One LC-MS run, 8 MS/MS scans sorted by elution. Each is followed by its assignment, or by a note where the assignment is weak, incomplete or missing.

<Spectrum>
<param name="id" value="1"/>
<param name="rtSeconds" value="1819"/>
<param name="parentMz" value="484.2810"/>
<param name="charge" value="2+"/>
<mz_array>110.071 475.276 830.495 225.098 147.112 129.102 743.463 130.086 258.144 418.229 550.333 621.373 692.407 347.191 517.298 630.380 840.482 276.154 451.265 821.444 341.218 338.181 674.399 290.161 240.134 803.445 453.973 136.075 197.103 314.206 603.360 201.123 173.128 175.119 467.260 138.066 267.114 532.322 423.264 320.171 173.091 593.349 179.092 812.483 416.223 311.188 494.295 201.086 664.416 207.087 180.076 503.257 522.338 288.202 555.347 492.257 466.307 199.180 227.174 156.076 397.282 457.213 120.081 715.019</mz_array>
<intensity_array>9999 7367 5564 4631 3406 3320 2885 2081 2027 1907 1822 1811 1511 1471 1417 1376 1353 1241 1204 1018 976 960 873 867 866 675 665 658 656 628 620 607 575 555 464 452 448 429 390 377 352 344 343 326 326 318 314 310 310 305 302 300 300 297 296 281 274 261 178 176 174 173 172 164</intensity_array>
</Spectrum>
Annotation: imm. H = 110.071, y1-H2O = 129.102, y1-NH3 = 130.086, y1 = 147.112, int AE-CO = 173.091, int SL-CO = 173.128, a2 = 197.103, int LL-CO = 199.180, int AE = 201.086, int SL = 201.123, b2-H2O = 207.087, b2 = 225.098, int LL = 227.174, y2-H2O = 258.144, y2 = 276.154, b6^2 = 311.188, int SLL = 314.206, b3-H2O = 320.171, b3 = 338.181, y3 = 347.191, int LLVA = 397.282, y4 = 418.229, b4 = 451.265, p-H2O^2 = 475.276, y5 = 517.298, a5 = 522.338, b5-H2O = 532.322, b5 = 550.333, b6-H2O = 603.360, b6 = 621.373, y6 = 630.380, a7 = 664.416, b7-H2O = 674.399, b7 = 692.407, y7 = 743.463, b8-H2O = 803.445, y8-H2O = 812.483, b8 = 821.444, y8 = 830.495
Top hit: HSLLVAAEK
Reliability: 0.99
Runners-up: none
Bond coverage: 8 of 8
Source protein: Pro-opiomelanocortin (POMC, P01189)
Position in protein: 207-215
Neutral mass: 966.547 Da

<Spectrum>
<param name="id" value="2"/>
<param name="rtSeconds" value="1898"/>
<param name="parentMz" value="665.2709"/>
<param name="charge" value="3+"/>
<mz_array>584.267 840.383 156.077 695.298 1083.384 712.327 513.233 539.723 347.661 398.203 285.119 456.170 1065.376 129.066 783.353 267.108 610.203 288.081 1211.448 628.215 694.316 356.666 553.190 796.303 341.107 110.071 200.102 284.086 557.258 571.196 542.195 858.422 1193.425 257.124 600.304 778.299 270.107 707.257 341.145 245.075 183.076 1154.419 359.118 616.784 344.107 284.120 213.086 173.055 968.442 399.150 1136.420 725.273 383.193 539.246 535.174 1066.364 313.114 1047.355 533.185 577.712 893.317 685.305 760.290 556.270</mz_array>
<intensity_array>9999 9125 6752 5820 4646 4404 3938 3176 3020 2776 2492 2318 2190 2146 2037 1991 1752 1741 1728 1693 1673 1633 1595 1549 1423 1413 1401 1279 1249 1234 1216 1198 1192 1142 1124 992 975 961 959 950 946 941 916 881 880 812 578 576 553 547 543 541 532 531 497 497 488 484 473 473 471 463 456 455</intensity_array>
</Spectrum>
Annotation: imm. H = 110.071, int GA = 129.066, y1 = 156.077, int GD = 173.055, int AQ = 200.102, int PD = 213.086, int GAQ = 257.124, y2-H2O = 267.108, int DGP = 270.107, b3-H2O = 284.086, y2 = 285.119, int DDG = 288.081, b4-H2O = 341.107, int DGPA = 341.145, y6-H2O^2 = 347.661, y6^2 = 356.666, b4 = 359.118, y3 = 398.203, int PADD = 399.150, b5 = 456.170, y4 = 513.233, b6-H2O = 553.190, b6 = 571.196, y5 = 584.267, b7-H2O = 610.203, b7 = 628.215, y6-H2O = 694.316, y6-NH3 = 695.298, b8-H2O = 707.257, y6 = 712.327, b8 = 725.273, b9-H2O = 778.299, y7 = 783.353, b9 = 796.303, y8 = 840.383, b10-H2O = 893.317, y10 = 968.442, b12-H2O = 1065.376, b12 = 1083.384, b13-H2O = 1136.420, b13 = 1154.419, b14-H2O = 1193.425, b14 = 1211.448
Top hit: EGDGPDGPADDGAGAQADLEH
Reliability: 0.99
Runners-up: none
Bond coverage: 16 of 20
Source protein: Pro-opiomelanocortin (POMC, P01189)
Position in protein: 187-207
Neutral mass: 1992.791 Da

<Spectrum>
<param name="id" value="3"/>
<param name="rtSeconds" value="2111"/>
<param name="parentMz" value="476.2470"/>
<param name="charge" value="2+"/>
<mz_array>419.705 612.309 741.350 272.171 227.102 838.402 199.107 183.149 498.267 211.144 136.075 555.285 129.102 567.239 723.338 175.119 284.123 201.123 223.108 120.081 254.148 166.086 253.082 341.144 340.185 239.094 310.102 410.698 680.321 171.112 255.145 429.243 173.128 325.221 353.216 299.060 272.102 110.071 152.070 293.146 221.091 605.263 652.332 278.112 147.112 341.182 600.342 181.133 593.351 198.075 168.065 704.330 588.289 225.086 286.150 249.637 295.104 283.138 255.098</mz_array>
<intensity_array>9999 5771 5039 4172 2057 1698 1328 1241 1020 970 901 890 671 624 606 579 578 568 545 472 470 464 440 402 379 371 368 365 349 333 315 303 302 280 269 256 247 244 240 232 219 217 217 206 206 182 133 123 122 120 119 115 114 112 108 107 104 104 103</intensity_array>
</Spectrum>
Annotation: y1 = 175.119, a2 = 183.149, int PE-CO = 199.107, b2 = 211.144, int PE = 227.102, y4^2 = 249.637, y2-NH3 = 255.145, y2 = 272.171, int PEG = 284.123, b3 = 340.185, int PEGG = 341.144, y8-H2O^2 = 410.698, y8^2 = 419.705, y4 = 498.267, y5 = 555.285, int PEGGPE = 567.239, y6 = 612.309, a7 = 652.332, b7 = 680.321, y7-H2O = 723.338, y7 = 741.350, y8 = 838.402
Top hit: LPEGGPEPR
Reliability: 0.99
Runners-up: none
Bond coverage: 7 of 8
Source protein: Pro-opiomelanocortin (POMC, P01189)
Position in protein: 116-124
Neutral mass: 950.479 Da

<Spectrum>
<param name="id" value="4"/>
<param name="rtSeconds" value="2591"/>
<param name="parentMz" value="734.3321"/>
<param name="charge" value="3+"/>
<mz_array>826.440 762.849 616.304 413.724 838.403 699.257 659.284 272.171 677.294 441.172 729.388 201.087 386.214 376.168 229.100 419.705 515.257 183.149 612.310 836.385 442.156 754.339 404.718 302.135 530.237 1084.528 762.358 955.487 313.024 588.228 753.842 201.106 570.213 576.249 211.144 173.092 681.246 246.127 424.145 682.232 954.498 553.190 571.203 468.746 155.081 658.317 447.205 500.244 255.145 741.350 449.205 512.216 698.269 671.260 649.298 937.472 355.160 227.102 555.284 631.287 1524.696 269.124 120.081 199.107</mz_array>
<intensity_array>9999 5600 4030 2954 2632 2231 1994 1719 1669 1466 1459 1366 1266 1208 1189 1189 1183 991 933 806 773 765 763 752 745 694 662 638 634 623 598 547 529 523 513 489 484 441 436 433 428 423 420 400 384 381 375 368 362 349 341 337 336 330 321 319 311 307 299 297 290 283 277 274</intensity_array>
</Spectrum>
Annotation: imm. F = 120.081, int PG = 155.081, a2 = 173.092, int PL-CO = 183.149, int TP = 199.107, b2 = 201.087, int PM-CO = 201.106, int PL = 211.144, int PM = 229.100, y2-NH3 = 255.145, y2 = 272.171, b3 = 302.135, int EQP = 355.160, int PMF = 376.168, y3 = 386.214, y7-H2O^2 = 404.718, y7^2 = 413.724, int PGN(deam)GD = 442.156, y8-H2O^2 = 468.746, b5-H2O = 512.216, y4 = 515.257, int PGN(deam)GDE = 571.203, y5 = 616.304, a6 = 649.298, b6-H2O = 659.284, b6 = 677.294, y6 = 729.388, y14-H2O^2 = 753.842, y14-NH3^2 = 754.339, y14^2 = 762.849, y7 = 826.440, y15^2 = 836.385, y8-NH3 = 937.472, y8 = 954.498, y14 = 1524.696
Top hit: AETPMFPGN(deam)GDEQPLTENPR
Reliability: 0.50
Runners-up: AETPMFPGNGDEQ(deam)PLTENPR 0.50
Source protein: Pro-opiomelanocortin (POMC, P01189)
Position in protein: 56-75
Neutral mass: 2199.974 Da

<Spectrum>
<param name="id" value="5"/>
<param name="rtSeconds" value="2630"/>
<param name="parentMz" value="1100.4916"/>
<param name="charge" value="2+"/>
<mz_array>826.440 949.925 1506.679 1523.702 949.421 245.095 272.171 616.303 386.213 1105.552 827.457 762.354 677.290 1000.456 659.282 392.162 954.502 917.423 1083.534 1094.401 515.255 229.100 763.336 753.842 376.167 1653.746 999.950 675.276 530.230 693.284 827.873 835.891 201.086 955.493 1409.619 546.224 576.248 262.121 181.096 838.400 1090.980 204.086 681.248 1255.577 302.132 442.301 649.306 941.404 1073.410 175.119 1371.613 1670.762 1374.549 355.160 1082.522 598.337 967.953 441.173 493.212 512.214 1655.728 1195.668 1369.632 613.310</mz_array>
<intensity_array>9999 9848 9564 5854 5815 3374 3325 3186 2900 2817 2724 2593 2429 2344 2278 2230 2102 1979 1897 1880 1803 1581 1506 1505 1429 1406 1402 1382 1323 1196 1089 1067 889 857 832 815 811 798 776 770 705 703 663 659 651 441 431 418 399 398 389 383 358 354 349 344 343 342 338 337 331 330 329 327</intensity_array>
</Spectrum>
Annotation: y1 = 175.119, b2 = 201.086, int PM = 229.100, y2 = 272.171, b3 = 302.132, int EQP = 355.160, int PMF = 376.167, y3 = 386.213, int PGNGD = 441.173, b5-H2O = 512.214, y4 = 515.255, b5 = 530.230, y5 = 616.303, b6-H2O = 659.282, b6 = 677.290, y14-NH3^2 = 753.842, y14^2 = 762.354, y7 = 826.440, y15^2 = 835.891, y17^2 = 949.925, y8 = 954.502, y18^2 = 1000.456, y9 = 1083.534, y11 = 1255.577, y12 = 1369.632, b13 = 1374.549, y13-NH3 = 1409.619, y14-NH3 = 1506.679, y14 = 1523.702, y15-NH3 = 1653.746, y15 = 1670.762
Top hit: AETPMFPGNGDEQPLTENPR
Reliability: 0.90
Runners-up: none
Bond coverage: 14 of 19
Source protein: Pro-opiomelanocortin (POMC, P01189)
Position in protein: 56-75
Neutral mass: 2198.969 Da

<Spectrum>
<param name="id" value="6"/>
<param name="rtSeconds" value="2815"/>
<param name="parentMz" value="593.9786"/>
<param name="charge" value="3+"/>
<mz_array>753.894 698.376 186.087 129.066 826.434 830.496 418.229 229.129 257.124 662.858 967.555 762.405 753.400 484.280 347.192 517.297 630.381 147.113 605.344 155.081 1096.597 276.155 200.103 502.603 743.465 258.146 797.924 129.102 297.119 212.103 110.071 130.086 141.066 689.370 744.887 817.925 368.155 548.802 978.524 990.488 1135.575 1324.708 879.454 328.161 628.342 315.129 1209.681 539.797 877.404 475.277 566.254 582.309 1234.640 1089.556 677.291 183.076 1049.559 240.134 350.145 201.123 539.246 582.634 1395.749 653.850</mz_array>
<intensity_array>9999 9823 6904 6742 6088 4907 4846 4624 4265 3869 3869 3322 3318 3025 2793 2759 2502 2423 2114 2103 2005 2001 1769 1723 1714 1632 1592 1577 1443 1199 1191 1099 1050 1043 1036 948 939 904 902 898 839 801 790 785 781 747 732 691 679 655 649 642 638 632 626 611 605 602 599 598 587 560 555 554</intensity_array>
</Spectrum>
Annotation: imm. H = 110.071, b2 = 129.066, y1-H2O = 129.102, y1-NH3 = 130.086, y1 = 147.113, b3 = 186.087, int AQ = 200.103, int SL = 201.123, a4 = 229.129, b4 = 257.124, y2-H2O = 258.146, y2 = 276.155, int QAD = 315.129, int AGAQ = 328.161, y3 = 347.192, b5-NH3 = 368.155, y4 = 418.229, y9-H2O^2 = 475.277, y9^2 = 484.280, y5 = 517.297, y10-H2O^2 = 539.797, y10^2 = 548.802, y11^2 = 605.344, y6 = 630.381, y12-H2O^2 = 653.850, y12^2 = 662.858, y13-H2O^2 = 689.370, y13^2 = 698.376, y7 = 743.465, y14-H2O^2 = 753.400, y14-NH3^2 = 753.894, y14^2 = 762.405, y15^2 = 797.924, y16-NH3^2 = 817.925, y16^2 = 826.434, y8 = 830.496, y9 = 967.555, y10 = 1096.597, y11 = 1209.681, y12 = 1324.708, y13 = 1395.749
Top hit: GAGAQADLEHSLLVAAEK
Reliability: 0.99
Runners-up: none
Bond coverage: 16 of 17
Source protein: Pro-opiomelanocortin (POMC, P01189)
Position in protein: 198-215
Neutral mass: 1778.914 Da

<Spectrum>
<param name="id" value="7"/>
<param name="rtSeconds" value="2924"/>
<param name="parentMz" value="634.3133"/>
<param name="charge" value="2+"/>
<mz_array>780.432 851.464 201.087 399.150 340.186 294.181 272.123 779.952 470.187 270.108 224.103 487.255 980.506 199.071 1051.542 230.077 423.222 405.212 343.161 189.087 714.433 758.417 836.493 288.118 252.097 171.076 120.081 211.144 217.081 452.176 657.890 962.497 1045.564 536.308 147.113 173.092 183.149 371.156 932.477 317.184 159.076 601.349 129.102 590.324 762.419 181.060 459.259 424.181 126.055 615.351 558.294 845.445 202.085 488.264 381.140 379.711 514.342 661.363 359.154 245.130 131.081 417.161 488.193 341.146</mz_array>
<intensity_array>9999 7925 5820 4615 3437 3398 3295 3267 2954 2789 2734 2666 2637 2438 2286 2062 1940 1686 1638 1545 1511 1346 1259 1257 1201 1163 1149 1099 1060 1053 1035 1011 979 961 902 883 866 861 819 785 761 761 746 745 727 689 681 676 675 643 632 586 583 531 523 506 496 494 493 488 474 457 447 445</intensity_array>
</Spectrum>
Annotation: imm. F = 120.081, y1-H2O = 129.102, int SA-CO = 131.081, y1 = 147.113, int SA = 159.076, int AE-CO = 173.092, int PL-CO = 183.149, a2 = 189.087, b2-H2O = 199.071, int AE = 201.087, int PL = 211.144, b2 = 217.081, int FP = 245.130, b3-H2O = 270.108, int AEA = 272.123, b3 = 288.118, y2 = 294.181, y5^2 = 317.184, int PLE = 340.186, int SAEA = 359.154, b4-H2O = 399.150, y3-H2O = 405.212, b4 = 417.161, y3 = 423.222, b5-H2O = 470.187, int FPLE = 487.255, b5 = 488.193, y4 = 536.308, y5-H2O = 615.351, y6-H2O = 762.419, y6 = 780.432, y7 = 851.464, y8-H2O = 962.497, y8 = 980.506, y9 = 1051.542
Top hit: ESAEAFPLEFK
Reliability: 0.99
Runners-up: none
Bond coverage: 9 of 10
Source protein: Pro-opiomelanocortin (POMC, P01189)
Position in protein: 167-177
Neutral mass: 1266.612 Da

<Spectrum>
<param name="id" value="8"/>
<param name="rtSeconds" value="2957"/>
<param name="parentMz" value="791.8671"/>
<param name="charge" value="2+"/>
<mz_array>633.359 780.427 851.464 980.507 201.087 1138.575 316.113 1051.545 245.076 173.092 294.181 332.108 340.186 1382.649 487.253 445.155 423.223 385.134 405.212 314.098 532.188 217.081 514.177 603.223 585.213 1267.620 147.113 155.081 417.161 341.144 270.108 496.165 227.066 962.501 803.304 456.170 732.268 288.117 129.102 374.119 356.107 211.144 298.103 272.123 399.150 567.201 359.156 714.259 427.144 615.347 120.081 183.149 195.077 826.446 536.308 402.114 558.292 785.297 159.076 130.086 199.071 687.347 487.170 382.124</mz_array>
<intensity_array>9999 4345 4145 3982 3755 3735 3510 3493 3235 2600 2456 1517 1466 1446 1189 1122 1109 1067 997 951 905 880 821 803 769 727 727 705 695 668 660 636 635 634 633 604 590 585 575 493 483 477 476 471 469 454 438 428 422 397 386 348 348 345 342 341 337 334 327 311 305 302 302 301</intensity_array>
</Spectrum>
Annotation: imm. F = 120.081, y1-H2O = 129.102, y1-NH3 = 130.086, y1 = 147.113, int SA = 159.076, a2 = 173.092, int PL-CO = 183.149, int ES-H2O = 199.071, b2 = 201.087, int PL = 211.144, int ES = 217.081, int ED-H2O = 227.066, int ED = 245.076, int AEA = 272.123, a3 = 288.117, y2 = 294.181, b3-H2O = 298.103, int DES-H2O = 314.098, b3 = 316.113, int DES = 332.108, int PLE = 340.186, int EDE-H2O = 356.107, int SAEA = 359.156, int EDE = 374.119, y3-H2O = 405.212, a4 = 417.161, y3 = 423.223, b4-H2O = 427.144, b4 = 445.155, int FPLE = 487.253, b5-H2O = 514.177, b5 = 532.188, y4 = 536.308, b6-H2O = 585.213, b6 = 603.223, y5-H2O = 615.347, y5 = 633.359, b7-H2O = 714.259, b7 = 732.268, y6 = 780.427, b8-H2O = 785.297, b8 = 803.304, y7 = 851.464, y8-H2O = 962.501, y8 = 980.507, y9 = 1051.545, y10 = 1138.575, y11 = 1267.620, y12 = 1382.649
Top hit: AEDESAEAFPLEFK
Reliability: 0.99
Runners-up: none
Bond coverage: 12 of 13
Source protein: Pro-opiomelanocortin (POMC, P01189)
Position in protein: 164-177
Neutral mass: 1581.720 Da

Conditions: The sample material stems from Homo sapiens. Ions fragmented via HCD.